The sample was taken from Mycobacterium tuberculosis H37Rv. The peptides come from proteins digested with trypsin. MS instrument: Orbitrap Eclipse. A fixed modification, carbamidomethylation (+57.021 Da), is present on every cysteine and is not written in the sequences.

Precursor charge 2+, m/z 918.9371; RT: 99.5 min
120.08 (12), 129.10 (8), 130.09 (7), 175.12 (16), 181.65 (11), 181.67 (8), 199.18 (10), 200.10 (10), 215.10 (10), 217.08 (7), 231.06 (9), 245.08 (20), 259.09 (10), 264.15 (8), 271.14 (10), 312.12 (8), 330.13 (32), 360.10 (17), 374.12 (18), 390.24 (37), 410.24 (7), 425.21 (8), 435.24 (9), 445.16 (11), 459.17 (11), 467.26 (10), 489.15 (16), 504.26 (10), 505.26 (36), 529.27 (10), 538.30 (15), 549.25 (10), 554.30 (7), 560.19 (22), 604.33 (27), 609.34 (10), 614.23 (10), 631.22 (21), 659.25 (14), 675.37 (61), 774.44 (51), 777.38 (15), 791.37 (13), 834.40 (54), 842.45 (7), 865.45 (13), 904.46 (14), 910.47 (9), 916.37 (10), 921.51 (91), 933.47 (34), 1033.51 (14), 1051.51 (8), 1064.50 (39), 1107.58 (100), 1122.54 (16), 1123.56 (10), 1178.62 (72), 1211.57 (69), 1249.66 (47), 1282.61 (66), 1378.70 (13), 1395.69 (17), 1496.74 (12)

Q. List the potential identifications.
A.
- VDDEEAAWFVAVDSGVK (99%)

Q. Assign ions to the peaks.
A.
390.24: y_4
505.26: y_5 +D
604.33: y_6 +V
675.37: y_7 +A
774.44: y_8 +V
921.51: y_9 +F
1107.58: y_10 +W
1178.62: y_11 +A
1249.66: y_12 +A
1378.70: y_13 +E
215.10: b_2 +VD
330.13: b_3 +D
459.17: b_4 +E
659.25: b_6 +EA
916.37: b_8 +AW
129.10: y_1-H2O
130.09: y_1-NH3
312.12: b_3-H2O
217.08: int. DE-CO
231.06: int. DD
245.08: int. DE
259.09: int. EE
360.10: int. DDE
374.12: int. DEE
445.16: int. DEEA
489.15: int. DDEE
504.26: int. AWFV
120.08: F immonium

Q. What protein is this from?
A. GCN5-related N-acetyltransferase (Rv0730, I6XW38), residues 160 to 176.

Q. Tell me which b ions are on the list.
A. b2, b3, b4, b6 and b8.

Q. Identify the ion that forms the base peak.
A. At m/z 1107.58: y_10, corresponding to the last 10 residues (WFVAVDSGVK), charge 1+.